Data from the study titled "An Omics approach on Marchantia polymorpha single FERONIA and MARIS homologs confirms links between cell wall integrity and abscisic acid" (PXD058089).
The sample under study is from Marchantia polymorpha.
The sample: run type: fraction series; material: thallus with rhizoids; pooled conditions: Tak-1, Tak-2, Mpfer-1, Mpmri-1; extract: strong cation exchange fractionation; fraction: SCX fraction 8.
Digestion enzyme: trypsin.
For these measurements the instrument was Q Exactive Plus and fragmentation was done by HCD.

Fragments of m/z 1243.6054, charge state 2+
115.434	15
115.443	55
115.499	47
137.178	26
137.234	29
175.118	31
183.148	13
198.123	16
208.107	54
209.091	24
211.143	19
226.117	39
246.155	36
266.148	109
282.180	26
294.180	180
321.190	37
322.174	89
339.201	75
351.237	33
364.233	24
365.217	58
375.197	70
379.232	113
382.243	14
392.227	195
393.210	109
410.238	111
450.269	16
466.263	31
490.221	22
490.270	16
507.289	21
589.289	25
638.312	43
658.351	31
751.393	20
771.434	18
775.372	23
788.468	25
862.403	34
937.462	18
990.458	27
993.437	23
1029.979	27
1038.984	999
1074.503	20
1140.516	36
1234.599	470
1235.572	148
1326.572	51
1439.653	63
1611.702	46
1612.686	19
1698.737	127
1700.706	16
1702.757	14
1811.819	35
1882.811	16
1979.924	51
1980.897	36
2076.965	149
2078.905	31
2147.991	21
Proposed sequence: QPLAPPAISGDLGEFMSWVDEAR (99%)
PTMs: none; Calculated monoisotopic mass: 2485.1948 Da; Precursor error: +0.6 ppm; Explained intensity: 81%; Bond coverage: 18 of 22; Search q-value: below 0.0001; Neutral mass: 2485.196 Da; Order not fixed by the main ion series: Q1-P2, P6-A7, G10-D11, G13-E14
What each peak is:
115.434	15 (?)
115.443	55 (?)
115.499	47 (?)
137.178	26 (?)
137.234	29 (?)
175.118	31 (y1)
183.148	13 (internal PL-CO)
198.123	16 (a2)
208.107	54 (b2-H2O)
209.091	24 (b2-NH3)
211.143	19 (internal PL)
226.117	39 (b2)
246.155	36 (y2)
266.148	109 (internal APP)
282.180	26 (internal PLA)
294.180	180 (?)
321.190	37 (b3-H2O)
322.174	89 (b3-NH3)
339.201	75 (b3)
351.237	33 (?)
364.233	24 (?)
365.217	58 (?)
375.197	70 (y3)
379.232	113 (internal PLAP)
382.243	14 (a4)
392.227	195 (b4-H2O)
393.210	109 (b4-NH3)
410.238	111 (b4)
450.269	16 (?)
466.263	31 (internal PPAIS)
490.221	22 (y4)
490.270	16 (?)
507.289	21 (b5)
589.289	25 (y5)
638.312	43 (?)
658.351	31 (b7-NH3)
751.393	20 (?)
771.434	18 (b8-NH3)
775.372	23 (y6)
788.468	25 (b8)
862.403	34 (y7)
937.462	18 (?)
990.458	27 (y18++)
993.437	23 (y8)
1029.979	27 (y19-H2O++)
1038.984	999 (y19++)
1074.503	20 (y20++)
1140.516	36 (y9)
1234.599	470 (prec-H2O++)
1235.572	148 (?)
1326.572	51 (y11)
1439.653	63 (y12)
1611.702	46 (y14)
1612.686	19 (?)
1698.737	127 (y15)
1700.706	16 (?)
1702.757	14 (?)
1811.819	35 (y16)
1882.811	16 (?)
1979.924	51 (y18)
1980.897	36 (?)
2076.965	149 (y19)
2078.905	31 (?)
2147.991	21 (y20)